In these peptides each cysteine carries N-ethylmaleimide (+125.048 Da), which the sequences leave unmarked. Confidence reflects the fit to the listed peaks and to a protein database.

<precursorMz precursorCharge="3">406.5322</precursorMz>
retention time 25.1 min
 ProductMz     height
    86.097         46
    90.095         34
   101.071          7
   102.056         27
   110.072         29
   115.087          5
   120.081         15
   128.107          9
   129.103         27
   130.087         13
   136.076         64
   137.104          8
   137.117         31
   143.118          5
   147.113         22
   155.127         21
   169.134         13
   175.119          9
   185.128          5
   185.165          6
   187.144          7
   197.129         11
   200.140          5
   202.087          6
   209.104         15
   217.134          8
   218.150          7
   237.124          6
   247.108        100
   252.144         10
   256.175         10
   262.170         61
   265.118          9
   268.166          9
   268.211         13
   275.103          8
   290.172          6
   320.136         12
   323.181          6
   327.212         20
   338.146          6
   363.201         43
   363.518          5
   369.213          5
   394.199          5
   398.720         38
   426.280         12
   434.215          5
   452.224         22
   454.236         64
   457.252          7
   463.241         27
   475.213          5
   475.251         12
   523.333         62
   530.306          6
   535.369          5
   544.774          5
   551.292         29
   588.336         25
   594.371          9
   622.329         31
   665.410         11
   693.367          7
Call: EYEAHIEQAK
ID confidence: near certain
Formula: C53H80N14O19
Matched intensity: 43%
Species: Drosophila melanogaster
Observed mass: 1216.575 Da
Labelled peaks: 86.097 imm(L/I), 101.071 imm(Q), 102.056 a(1)+, 110.072 imm(H), 129.103 y(1)-H2O+, 130.087 y(1)-NH3+, 136.076 imm(Y), 147.113 y(1)+, 200.140 y(2)-H2O+, 218.150 y(2)+, 265.118 a(2)+, 275.103 b(2)-H2O+, 320.136 internal-EAH-H2O, 338.146 internal-EAH, 363.201 y(6)++, 363.518 y(9)+++, 398.720 y(7)++, 454.236 y(8)-H2O++, 463.241 y(8)++, 475.251 y(4)+, 544.774 y(9)++, 588.336 y(5)+

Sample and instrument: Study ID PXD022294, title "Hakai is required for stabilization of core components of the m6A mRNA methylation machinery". Organism of origin: Drosophila melanogaster. Sample details: strain: S2R+; material: cells; silac mix: Hakai knockdown (heavy) vs lacZ control knockdown (light), forward. Proteolysis: trypsin. Fragmentation: HCD; instrument: Q Exactive Plus.